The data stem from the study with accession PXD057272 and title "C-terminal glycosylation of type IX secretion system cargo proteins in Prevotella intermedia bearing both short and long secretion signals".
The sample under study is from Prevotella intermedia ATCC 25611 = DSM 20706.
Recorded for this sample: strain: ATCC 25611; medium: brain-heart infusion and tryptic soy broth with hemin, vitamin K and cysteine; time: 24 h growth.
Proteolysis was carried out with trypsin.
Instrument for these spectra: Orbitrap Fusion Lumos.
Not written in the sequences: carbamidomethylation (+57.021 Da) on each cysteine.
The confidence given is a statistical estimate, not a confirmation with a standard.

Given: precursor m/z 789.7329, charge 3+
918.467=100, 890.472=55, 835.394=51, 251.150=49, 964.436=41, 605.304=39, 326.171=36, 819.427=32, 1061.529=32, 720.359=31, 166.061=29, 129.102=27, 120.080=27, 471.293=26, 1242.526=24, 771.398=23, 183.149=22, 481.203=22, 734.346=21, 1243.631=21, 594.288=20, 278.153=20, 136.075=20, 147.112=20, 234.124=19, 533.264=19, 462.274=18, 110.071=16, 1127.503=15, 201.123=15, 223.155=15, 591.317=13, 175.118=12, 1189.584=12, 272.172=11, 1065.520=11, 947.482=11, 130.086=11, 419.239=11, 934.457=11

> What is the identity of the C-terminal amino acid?
Lysine (K)

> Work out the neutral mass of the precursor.
From (m/z − 1.00728) × 3 we get 2366.177 Da.

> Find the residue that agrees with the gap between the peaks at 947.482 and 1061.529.
Subtraction gives 114.047, which matches the residue mass of asparagine (N) (114.043).

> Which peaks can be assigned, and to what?
- y1 +K, 147.11
- y2 +M, 278.15
- y4 +AL, 462.27
- y5 +E, 591.32
- y6 +E, 720.36
- y7 +V, 819.43
- y8 +Q, 947.48
- y9 +N, 1061.53
- y10 +Q, 1189.58
- b2 +IH, 251.15
- b4 +DD, 481.20
- b5 +I, 594.29
- b9, 1065.52
- b9^2, 533.26
- y1-H2O, 129.10
- y1-NH3, 130.09
- a2, 223.16
- imm H, 110.07

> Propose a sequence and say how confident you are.
  IHDDIKVEDIQNQVEEALMK	very high

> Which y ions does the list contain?
y1, y2, y4, y5, y6, y7, y8, y9 and y10.